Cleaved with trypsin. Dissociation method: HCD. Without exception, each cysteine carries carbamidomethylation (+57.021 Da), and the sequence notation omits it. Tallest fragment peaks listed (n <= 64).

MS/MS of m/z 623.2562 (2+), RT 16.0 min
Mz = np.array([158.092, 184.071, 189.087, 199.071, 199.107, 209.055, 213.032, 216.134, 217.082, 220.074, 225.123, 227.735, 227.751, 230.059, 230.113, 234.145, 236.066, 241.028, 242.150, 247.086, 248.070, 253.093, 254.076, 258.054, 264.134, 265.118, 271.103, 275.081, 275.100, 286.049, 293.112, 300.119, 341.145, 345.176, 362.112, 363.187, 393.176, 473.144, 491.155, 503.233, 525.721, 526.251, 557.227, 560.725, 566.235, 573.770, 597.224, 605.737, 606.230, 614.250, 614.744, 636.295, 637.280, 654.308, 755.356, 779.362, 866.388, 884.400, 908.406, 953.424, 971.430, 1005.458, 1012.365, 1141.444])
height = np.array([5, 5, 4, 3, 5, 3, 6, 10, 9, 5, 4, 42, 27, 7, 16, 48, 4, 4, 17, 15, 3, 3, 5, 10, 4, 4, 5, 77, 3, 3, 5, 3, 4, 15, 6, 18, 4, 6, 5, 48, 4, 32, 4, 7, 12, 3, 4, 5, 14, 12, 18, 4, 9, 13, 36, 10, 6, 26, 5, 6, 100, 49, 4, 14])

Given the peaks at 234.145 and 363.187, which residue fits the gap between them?
The gap equals 129.042 and corresponds to glutamate (E), which has a residue mass of 129.043.

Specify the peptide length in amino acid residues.
A total of 10 residues.

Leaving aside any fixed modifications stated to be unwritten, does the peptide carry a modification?
No, none to report.

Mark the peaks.
189.087 is int SE-28, 199.071 is int SE-18, 216.134 is y2-18, 217.082 is int SE, 220.074 is int CS-28, 230.059 is int CS-18, 230.113 is int TQ, 234.145 is y2, 247.086 is a2, 248.070 is int CS, 258.054 is b2-17, 265.118 is int YE-28, 275.081 is b2, 293.112 is int YE, 345.176 is y3-18, 362.112 is b3, 363.187 is y3, 393.176 is int TQY, 473.144 is b4-18, 491.155 is b4, 526.251 is y4, 557.227 is y9-18^2, 566.235 is y9^2, 614.250 is p-18^2, 614.744 is p-17^2, 636.295 is y5-18, 637.280 is y5-17, 654.308 is y5, 755.356 is y6, 866.388 is y7-18, 884.400 is y7, 953.424 is y8-18, 971.430 is y8, 1012.365 is b8

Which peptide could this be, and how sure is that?
NCSETQYESK
Match probability: 0.99

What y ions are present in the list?
y2, y3, y4, y5, y6, y7, y8 and y9.